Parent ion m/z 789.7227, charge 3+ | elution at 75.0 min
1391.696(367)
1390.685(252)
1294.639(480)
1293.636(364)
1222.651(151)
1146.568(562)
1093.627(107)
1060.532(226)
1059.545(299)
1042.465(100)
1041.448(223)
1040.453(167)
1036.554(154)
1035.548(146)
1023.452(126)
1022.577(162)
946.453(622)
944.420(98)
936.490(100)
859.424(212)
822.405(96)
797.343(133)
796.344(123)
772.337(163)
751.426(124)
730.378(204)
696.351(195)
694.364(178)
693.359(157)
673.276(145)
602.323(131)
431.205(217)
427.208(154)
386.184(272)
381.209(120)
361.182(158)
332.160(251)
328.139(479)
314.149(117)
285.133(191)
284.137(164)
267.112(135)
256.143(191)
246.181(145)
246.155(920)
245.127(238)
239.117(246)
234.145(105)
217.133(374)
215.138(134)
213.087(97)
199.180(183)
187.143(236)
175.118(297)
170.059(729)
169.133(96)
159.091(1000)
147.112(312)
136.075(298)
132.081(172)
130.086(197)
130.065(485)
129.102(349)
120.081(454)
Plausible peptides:
* [Carbamyl]-FHVMDVQGSTEASAIKDYVVK - 0.80
Peak identities:
1391.696(367) [?]
1390.685(252) [?]
1294.639(480) [?]
1293.636(364) [?]
1222.651(151) [y11]
1146.568(562) [?]
1093.627(107) [y10]
1060.532(226) [?]
1059.545(299) [?]
1042.465(100) [?]
1041.448(223) [?]
1040.453(167) [?]
1036.554(154) [?]
1035.548(146) [?]
1023.452(126) [?]
1022.577(162) [y9]
946.453(622) [?]
944.420(98) [?]
936.490(100) [?]
859.424(212) [?]
822.405(96) [?]
797.343(133) [?]
796.344(123) [?]
772.337(163) [b6]
751.426(124) [y6]
730.378(204) [?]
696.351(195) [?]
694.364(178) [?]
693.359(157) [?]
673.276(145) [b5]
602.323(131) [?]
431.205(217) [?]
427.208(154) [b3]
386.184(272) [?]
381.209(120) [?]
361.182(158) [?]
332.160(251) [?]
328.139(479) [b2]
314.149(117) [?]
285.133(191) [?]
284.137(164) [?]
267.112(135) [?]
256.143(191) [?]
246.181(145) [y2]
246.155(920) [?]
245.127(238) [?]
239.117(246) [?]
234.145(105) [?]
217.133(374) [?]
215.138(134) [?]
213.087(97) [?]
199.180(183) [?]
187.143(236) [?]
175.118(297) [?]
170.059(729) [?]
169.133(96) [?]
159.091(1000) [?]
147.112(312) [y1]
136.075(298) [immonium Y]
132.081(172) [?]
130.086(197) [y1-NH3]
130.065(485) [?]
129.102(349) [y1-H2O]
120.081(454) [immonium F]

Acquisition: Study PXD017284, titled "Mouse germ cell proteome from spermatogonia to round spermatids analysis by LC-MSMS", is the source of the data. Sample source (organism): Mus musculus. Sample details: material: male germ cells; fraction: fraction 3. Enzyme used for proteolysis: trypsin. Data were collected with HCD fragmentation on Q Exactive HF.